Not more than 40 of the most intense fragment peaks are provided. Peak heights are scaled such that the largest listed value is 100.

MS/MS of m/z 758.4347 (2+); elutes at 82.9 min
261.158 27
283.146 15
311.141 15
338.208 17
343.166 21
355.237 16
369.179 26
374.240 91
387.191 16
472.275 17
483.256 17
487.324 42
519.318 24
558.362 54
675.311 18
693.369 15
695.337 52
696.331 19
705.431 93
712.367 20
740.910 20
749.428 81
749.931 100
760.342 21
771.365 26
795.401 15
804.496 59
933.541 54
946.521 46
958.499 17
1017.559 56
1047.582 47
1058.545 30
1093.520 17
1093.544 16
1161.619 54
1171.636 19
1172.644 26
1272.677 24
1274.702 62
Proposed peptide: QILNNEVFAILNK 99%
PTMs: none
Calculated monoisotopic mass: 1514.8457 Da
Protein: Cytoplasmic FMR1-interacting protein 2 (CYFIP2, Q96F07)
Stretches of unproven order: Q1-I2, N12-K13
Peak assignments:
- 261.158: y2
- 338.208: b3-NH3
- 355.237: b3
- 374.240: y3
- 487.324: y4
- 558.362: y5
- 695.337: b6-NH3
- 705.431: y6
- 712.367: b6
- 749.428: precursor-H2O²⁺
- 749.931: precursor-H2O²⁺ iso1
- 804.496: y7
- 933.541: y8
- 958.499: b8
- 1047.582: y9
- 1161.619: y10
- 1274.702: y11

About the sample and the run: Species of origin: Homo sapiens. Conditions of this sample: material: cerebral cortex; clinical group: chronic traumatic encephalopathy; extract: sarkosyl-insoluble fraction. The digesting enzyme was trypsin. Instrument for these spectra: timsTOF Pro.